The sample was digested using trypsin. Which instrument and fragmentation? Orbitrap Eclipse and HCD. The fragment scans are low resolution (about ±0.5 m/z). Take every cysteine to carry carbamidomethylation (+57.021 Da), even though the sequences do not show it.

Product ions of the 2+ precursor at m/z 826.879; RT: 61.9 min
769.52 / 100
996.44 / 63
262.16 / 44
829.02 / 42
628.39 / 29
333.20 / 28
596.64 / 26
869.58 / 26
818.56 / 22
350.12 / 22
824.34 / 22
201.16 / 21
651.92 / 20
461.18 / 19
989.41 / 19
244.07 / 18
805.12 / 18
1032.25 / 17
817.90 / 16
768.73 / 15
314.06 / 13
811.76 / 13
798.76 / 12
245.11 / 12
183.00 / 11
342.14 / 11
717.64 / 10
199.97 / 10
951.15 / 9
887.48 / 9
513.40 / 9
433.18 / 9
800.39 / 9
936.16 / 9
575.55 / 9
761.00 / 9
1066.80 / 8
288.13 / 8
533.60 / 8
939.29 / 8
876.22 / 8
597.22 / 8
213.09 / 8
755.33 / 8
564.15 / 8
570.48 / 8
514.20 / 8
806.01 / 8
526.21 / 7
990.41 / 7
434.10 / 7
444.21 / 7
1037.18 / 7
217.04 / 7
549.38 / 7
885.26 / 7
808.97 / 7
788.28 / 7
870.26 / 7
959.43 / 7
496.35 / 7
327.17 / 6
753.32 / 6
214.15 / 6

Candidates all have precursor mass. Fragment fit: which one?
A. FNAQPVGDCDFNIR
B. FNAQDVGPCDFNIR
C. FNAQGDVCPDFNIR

FNAQPVGDCDFNIR (A). Counting the matched b and y ions gives 12 for A, 10 for B and 9 for C.

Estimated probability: 0.99
What each peak is:
288.13  y2 +IR
549.38  y4 +FN
824.34  y6 +CD
939.29  y7 +D
996.44  y8 +G
753.32  y13^2
262.16  b2 +FN
333.20  b3 +A
461.18  b4 +Q
989.41  b9
244.07  b2-H2O
444.21  b4-NH3
433.18  a4
817.90  p-H2O^2
990.41  b9 13C